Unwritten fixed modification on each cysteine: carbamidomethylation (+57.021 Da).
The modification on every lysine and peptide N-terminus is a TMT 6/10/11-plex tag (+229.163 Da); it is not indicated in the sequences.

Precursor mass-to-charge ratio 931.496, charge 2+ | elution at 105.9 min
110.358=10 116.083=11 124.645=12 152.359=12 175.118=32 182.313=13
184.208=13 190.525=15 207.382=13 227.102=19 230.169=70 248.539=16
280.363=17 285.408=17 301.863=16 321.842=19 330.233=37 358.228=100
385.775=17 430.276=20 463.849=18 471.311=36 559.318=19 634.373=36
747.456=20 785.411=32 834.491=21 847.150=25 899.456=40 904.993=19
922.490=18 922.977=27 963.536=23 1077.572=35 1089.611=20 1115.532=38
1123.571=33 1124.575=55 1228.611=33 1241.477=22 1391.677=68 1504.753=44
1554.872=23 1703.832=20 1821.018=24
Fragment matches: y1 = 175.118, y4 = 430.276, y5 = 559.318, y7 = 785.411, y8 = 899.456, y10 = 1115.532, y11 = 1228.611, y12 = 1391.677, y13 = 1504.753, b1 = 358.228, b2 = 471.311, b3 = 634.373, b4 = 747.456, b5 = 834.491, b6 = 963.536, b7 = 1077.572, a1 = 330.233, precursor-H2O(2+) = 922.490, precursor-NH3(2+) = 922.977, internal PE = 227.102, intact tag = 230.169
Call: QIYLSENPEEIAAR, 99%
Mods: only the fixed ones | Molecular formula: C79[13C]4H133N20[15N]O27 | Theoretical neutral mass: 1860.9784 Da | Share of listed intensity explained: 63% | Species: Felis catus | Residues whose order the peaks leave open: P8-E9, I11-A13

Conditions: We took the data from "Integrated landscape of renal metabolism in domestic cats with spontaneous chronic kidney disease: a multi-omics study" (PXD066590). The sample under study is from Felis catus. Recorded for this sample: material: kidney cortex. Protease used: trypsin. MS instrument: Orbitrap Fusion Lumos.